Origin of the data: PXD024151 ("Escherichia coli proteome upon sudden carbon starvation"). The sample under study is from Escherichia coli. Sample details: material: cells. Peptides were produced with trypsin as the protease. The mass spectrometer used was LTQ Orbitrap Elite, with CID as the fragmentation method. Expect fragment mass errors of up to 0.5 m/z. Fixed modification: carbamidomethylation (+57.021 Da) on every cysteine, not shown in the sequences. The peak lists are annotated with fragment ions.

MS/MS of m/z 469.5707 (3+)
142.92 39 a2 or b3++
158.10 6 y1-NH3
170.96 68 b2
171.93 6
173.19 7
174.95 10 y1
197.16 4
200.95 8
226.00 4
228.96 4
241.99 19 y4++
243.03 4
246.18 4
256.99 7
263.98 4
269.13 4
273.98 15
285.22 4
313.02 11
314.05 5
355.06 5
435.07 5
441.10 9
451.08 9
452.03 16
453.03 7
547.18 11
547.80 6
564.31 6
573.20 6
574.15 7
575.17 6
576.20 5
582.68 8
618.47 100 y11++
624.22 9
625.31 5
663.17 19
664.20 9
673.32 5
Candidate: GLISDPDLNGSYR [55%]